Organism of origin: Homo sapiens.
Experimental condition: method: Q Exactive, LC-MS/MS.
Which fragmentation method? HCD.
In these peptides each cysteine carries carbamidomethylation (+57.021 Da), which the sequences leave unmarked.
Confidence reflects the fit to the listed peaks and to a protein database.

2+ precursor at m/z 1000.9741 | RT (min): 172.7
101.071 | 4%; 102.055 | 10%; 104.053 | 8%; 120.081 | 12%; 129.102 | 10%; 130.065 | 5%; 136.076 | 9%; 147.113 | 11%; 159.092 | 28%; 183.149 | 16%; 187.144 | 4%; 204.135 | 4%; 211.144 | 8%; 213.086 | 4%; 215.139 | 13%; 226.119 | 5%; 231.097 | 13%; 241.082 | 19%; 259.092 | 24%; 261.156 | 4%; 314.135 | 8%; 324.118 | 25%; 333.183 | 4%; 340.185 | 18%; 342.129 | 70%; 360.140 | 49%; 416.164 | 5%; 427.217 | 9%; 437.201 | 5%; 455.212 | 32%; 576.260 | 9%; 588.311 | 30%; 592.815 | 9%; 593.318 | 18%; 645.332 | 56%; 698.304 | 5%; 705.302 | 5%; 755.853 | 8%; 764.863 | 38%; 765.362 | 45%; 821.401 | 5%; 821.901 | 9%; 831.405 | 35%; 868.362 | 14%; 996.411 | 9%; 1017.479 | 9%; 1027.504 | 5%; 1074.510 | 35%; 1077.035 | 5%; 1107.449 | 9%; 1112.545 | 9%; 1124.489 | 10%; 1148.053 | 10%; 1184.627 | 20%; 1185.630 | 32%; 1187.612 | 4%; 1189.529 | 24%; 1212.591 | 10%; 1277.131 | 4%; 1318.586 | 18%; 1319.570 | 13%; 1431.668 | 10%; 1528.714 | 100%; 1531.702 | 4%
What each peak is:
  333.183 y(3) +RSA
  588.311 y(6) +PGT
  645.332 y(7) +G
  831.405 y(8) +W
  1017.479 y(9) +W
  1074.510 y(10) +G
  1189.529 y(11) +D
  1318.586 y(12) +E
  1431.668 y(13) +L
  1528.714 y(14) +P
  764.863 y(14) 2+
  821.401 y(15) 2+ +L
  259.092 b(2) +EE
  360.140 b(3) +T
  755.853 y(14)-H2O 2+
  241.082 b(2)-H2O
  342.129 b(3)-H2O
  455.212 b(4)-H2O
  102.055 a(1)
  231.097 a(2)
  183.149 LP-CO internal
  187.144 TL-CO internal
  211.144 LP internal
  215.139 TL internal
  340.185 PLE internal
  159.092 W immonium
  765.362 y(14) 2+ isotope
  821.901 y(15) 2+ isotope
Possible peptides: {"EETLPLEDGWWGPGTRSA": 0.99}
PTMs: none | Bonds covered: 12 of 17 | Organism: Homo sapiens | Order taken from the database: P13-T15, R16-A18
Probably co-isolated: NSMTFSGPVEDM[Oxidation]FGYTVQQYENEEGK (3+), giving y(1) 147.113, y(2) 204.135, y(5) 576.260, y(6) 705.302, y(7) 868.362, y(9) 1124.489